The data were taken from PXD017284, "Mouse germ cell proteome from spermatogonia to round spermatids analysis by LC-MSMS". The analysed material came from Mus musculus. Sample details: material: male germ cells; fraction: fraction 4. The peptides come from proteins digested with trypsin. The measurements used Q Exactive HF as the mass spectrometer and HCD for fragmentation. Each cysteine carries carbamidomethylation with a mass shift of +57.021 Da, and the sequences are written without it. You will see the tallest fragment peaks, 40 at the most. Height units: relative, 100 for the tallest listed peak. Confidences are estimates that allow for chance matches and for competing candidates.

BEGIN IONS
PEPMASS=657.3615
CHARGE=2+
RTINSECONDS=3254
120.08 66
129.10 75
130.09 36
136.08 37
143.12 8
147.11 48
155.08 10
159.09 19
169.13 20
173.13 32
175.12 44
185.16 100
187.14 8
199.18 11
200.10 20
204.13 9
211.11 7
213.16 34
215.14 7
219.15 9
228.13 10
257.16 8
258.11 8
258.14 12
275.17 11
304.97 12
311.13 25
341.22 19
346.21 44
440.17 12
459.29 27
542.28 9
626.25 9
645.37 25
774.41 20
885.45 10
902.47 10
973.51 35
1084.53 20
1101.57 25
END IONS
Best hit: IVQAQEWLAQK
Estimated probability: 99%
Competing matches: none close
Mods: none
Calculated monoisotopic mass: 1312.7139 Da
Mass error: -4.2 ppm
Share of listed intensity explained: 66%
Bond coverage: 9 of 10
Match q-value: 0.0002
Observed mass: 1312.708 Da
Peaks accounted for:
129.10 y1-H2O
130.09 y1-NH3
147.11 y1
159.09 imm. W
185.16 a2
200.10 internal QA
213.16 b2
228.13 internal VQ
257.16 y2-H2O
258.11 internal QE
258.14 y2-NH3
275.17 y2
341.22 b3
346.21 y3
459.29 y4
542.28 y9-H2O²⁺
645.37 y5
774.41 y6
885.45 y7-NH3
902.47 y7
973.51 y8
1084.53 y9-NH3
1101.57 y9